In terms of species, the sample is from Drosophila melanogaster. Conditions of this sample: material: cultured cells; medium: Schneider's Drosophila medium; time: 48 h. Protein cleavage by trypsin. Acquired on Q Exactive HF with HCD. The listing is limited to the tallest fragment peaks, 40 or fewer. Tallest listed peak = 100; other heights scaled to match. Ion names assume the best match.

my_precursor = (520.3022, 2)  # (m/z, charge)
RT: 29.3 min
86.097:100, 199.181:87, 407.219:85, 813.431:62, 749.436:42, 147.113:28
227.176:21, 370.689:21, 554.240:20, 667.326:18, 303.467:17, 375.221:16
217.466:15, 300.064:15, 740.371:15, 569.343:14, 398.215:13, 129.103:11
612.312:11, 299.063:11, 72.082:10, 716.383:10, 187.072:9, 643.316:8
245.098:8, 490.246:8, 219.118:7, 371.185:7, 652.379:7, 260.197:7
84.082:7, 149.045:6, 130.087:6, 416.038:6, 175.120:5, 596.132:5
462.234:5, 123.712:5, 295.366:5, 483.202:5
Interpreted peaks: 147.113 [y1 +K]; 260.197 [y2 +I]; 569.343 [y5 +THA]; 716.383 [y6 +M[Oxidation]]; 813.431 [y7 +P]; 407.219 [y7 2+]; 227.176 [b2 +LI]; 129.103 [y1-H2O]; 130.087 [y1-NH3]; 652.379 [y6-CH4SO]; 749.436 [y7-CH4SO]; 375.221 [y7-CH4SO 2+]; 398.215 [y7-H2O 2+]; 199.181 [a2]; 245.098 [int(PM[Oxidation])]; 483.202 [int(PM[Oxidation]TH)]; 554.240 [int(PM[Oxidation]THA)]; 667.326 [int(PM[Oxidation]THAI)]; 84.082 [immonium K-NH3]; 86.097 [immonium L/I]
Matches:
#1 LIPM[Oxidation]THAIK [near certain, 99%]
Elemental formula: C47H82N12O12S; Monoisotopic mass: 1038.5896 Da; Mass error: +0.2 ppm; Explained intensity: 74%; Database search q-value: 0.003; Precursor neutral mass: 1038.590 Da